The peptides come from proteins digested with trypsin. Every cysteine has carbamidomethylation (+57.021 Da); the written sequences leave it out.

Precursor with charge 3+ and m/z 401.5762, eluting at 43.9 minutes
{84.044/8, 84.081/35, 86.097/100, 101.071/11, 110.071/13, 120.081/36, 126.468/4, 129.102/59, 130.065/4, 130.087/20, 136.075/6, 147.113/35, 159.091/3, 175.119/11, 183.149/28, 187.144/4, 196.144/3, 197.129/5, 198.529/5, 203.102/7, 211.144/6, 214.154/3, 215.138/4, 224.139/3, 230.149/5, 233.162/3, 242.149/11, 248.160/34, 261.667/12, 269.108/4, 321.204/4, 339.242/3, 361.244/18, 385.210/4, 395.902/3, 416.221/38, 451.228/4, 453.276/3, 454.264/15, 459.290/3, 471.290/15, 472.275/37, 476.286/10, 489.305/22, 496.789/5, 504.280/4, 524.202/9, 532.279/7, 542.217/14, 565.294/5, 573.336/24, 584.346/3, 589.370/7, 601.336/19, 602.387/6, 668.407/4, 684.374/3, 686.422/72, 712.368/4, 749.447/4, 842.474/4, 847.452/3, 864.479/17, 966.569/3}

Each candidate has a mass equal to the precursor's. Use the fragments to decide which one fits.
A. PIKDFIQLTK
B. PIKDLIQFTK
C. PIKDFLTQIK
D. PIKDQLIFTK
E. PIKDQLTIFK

The answer is A, PIKDFIQLTK.

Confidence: 99%
Peaks accounted for:
84.044,imm Q-NH3
84.081,imm K-NH3
86.097,imm L/I
101.071,imm Q
120.081,imm F
129.102,y1-H2O
130.087,y1-NH3
147.113,y1
183.149,a2
187.144,int. LT-CO
197.129,int. LT-H2O
211.144,b2
214.154,int. IQ-CO
215.138,int. LT
230.149,y2-H2O
242.149,int. IQ
248.160,y2
339.242,b3
361.244,y3
395.902,parent-NH3^3+
454.264,b4
471.290,y4-H2O
472.275,y4-NH3
489.305,y4
496.789,y8^2+
504.280,int. IKDF
573.336,a5
601.336,b5
602.387,y5
749.447,y6
842.474,b7
847.452,y7-NH3
864.479,y7